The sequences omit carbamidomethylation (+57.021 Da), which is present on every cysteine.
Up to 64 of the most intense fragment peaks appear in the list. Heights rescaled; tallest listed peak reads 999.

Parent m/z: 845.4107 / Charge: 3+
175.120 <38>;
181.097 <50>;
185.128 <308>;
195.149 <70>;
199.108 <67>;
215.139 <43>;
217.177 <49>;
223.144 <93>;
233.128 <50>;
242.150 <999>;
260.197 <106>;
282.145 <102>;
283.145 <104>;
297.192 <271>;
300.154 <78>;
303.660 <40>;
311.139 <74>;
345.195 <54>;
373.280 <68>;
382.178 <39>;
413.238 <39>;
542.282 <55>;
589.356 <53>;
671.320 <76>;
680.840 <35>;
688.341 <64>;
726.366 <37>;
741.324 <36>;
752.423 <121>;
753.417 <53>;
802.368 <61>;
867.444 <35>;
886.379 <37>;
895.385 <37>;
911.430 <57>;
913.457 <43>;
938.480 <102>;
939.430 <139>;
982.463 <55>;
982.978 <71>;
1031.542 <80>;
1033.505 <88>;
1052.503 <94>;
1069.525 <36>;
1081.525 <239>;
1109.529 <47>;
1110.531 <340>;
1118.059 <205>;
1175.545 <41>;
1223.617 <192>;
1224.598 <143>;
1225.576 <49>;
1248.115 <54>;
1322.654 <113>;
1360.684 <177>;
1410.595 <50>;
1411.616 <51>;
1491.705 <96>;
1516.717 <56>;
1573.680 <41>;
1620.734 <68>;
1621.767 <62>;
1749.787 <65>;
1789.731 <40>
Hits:
* AIGMPTTLEEMHLGDADYSELLK (confident, 99%)
PTMs: none
Error: +0.9 ppm
Bonds covered: 16 of 22
Source protein: Glycerol dehydrogenase (IGS65_005450, A0AAX1K524)
Organism: Streptococcus mutans
Order not fixed by the main ion series: A1-I2, P5-T6, T7-L8, G14-D15, S19-E20, L22-K23
Peak assignments: 181.097 is internal PT-18, 185.128 is b2, 199.108 is internal PT, 215.139 is internal TL, 242.150 is b3, 260.197 is y2, 282.145 is internal PTT-18, 300.154 is internal PTT, 373.280 is y3, 413.238 is internal PTTL, 542.282 is internal PTTLE, 589.356 is y5, 671.320 is internal PTTLEE, 680.840 is y12^2, 752.423 is y6, 802.368 is y14-17^2, 867.444 is y7, 938.480 is y8, 982.463 is y17^2, 1081.525 is y19^2, 1110.531 is y10, 1175.545 is y21^2, 1223.617 is y11, 1360.684 is y12, 1491.705 is y13, 1620.734 is y14, 1749.787 is y15

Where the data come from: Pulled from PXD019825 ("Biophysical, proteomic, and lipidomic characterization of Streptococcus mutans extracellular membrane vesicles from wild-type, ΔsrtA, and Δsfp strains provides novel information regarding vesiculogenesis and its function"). The origin of the sample is Streptococcus mutans serotype C. Experimental condition: material: cytoplasmic membrane; medium: Terleckyj defined medium; genotype: wild type. The digest was prepared with trypsin. Data were collected on Q Exactive HF.